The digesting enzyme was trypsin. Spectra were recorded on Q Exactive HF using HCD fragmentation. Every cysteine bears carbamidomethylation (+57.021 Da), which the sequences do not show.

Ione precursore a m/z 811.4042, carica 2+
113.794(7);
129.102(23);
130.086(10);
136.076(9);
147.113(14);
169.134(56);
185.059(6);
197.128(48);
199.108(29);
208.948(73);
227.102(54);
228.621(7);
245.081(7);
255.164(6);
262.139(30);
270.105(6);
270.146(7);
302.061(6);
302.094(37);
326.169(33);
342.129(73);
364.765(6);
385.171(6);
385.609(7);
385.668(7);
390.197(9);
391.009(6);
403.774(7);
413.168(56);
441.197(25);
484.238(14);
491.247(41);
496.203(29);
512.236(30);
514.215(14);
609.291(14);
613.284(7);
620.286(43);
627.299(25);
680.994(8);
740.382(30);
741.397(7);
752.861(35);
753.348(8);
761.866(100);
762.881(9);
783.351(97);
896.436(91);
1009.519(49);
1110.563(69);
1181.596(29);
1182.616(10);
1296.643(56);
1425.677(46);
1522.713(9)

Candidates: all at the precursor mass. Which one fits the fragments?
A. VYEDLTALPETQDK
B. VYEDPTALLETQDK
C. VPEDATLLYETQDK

Pick C, VPEDATLLYETQDK. Ion types: b and y; matched: 7 for A, 7 for B and 19 for C.

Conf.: confident, 99%
Ion assignments:
mz,ion
147.113,y1+
262.139,y2+
390.197,y3+
491.247,y4+
620.286,y5+
783.351,y6+
896.436,y7+
1009.519,y8+
1110.563,y9+
1181.596,y10+
1296.643,y11+
1425.677,y12+
1522.713,y13+
761.866,y13++
197.128,b2+
326.169,b3+
441.197,b4+
512.236,b5+
613.284,b6+
129.102,y1-H2O+
130.086,y1-NH3+
752.861,y13-H2O++
753.348,y13-NH3++
169.134,a2+
484.238,a5+
199.108,PE-CO internal
227.102,PE internal
342.129,PED internal
413.168,PEDA internal
514.215,PEDAT internal
627.299,PEDATL internal
136.076,immonium Y